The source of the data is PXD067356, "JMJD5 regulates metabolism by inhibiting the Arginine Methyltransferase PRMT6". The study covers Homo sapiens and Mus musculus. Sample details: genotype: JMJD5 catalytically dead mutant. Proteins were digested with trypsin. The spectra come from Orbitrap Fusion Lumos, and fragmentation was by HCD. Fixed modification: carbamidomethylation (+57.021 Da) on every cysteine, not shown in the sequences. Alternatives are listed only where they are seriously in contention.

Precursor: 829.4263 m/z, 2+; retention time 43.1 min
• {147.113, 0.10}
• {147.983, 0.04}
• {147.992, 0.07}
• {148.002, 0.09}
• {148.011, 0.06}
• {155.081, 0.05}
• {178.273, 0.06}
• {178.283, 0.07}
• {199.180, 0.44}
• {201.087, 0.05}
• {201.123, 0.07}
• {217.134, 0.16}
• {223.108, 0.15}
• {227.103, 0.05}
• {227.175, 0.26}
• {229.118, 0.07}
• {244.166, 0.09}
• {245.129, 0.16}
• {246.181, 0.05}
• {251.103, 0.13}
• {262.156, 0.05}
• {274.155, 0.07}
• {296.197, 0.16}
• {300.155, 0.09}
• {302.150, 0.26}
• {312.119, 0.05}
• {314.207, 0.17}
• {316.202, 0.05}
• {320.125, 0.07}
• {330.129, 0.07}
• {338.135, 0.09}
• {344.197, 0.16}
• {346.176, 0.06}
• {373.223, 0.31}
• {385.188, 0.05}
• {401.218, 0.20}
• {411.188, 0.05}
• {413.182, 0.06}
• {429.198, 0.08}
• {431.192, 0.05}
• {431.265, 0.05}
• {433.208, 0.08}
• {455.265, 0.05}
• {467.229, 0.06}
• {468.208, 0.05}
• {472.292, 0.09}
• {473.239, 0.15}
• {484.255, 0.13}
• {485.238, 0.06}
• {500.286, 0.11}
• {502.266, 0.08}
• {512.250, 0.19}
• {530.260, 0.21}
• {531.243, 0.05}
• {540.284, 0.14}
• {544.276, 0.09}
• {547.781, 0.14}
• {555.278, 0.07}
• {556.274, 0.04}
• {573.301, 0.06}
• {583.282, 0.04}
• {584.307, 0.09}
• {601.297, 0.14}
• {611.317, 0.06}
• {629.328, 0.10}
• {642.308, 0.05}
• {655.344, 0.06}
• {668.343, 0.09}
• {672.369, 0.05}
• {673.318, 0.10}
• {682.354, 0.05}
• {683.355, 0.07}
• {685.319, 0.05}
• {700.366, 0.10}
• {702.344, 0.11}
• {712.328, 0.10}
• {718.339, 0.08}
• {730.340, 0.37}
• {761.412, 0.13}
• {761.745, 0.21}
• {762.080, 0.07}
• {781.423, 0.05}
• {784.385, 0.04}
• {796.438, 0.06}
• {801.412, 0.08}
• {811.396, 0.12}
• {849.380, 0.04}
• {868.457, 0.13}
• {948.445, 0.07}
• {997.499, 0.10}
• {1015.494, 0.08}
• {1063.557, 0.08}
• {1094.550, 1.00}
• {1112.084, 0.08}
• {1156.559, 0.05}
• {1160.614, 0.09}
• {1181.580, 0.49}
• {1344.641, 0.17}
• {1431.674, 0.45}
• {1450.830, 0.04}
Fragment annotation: 147.113 y1 +K | 246.181 y2 +V | 540.284 y4 +YM | 668.343 y5 +Q | 781.423 y6 +L | 868.457 y7 +S | 997.499 y8 +E | 1094.550 y9 +P | 547.781 y9^2 | 1181.580 y10 +S | 1344.641 y11 +Y | 1431.674 y12 +S | 227.175 b2 +LL | 314.207 b3 +S | 296.197 b3-H2O | 199.180 a2 | 320.125 internal SYS-H2O | 338.135 internal SYS | 555.278 internal PESLQ | 718.339 internal PESLQY
Proposed peptide: LLSYSPESLQYMVK (confidence 0.99)
Modifications: none | Chemical formula: C76H120N16O23S | Monoisotopic mass: 1656.8433 Da | Mass error: -3.2 ppm | Backbone bonds with an ion: 11 of 13 | From protein: tRNA (32-2'-O)-methyltransferase regulator THADA (THADA, Q6YHU6) | Organism: Homo sapiens | Residues the ladder does not order: Y11-M12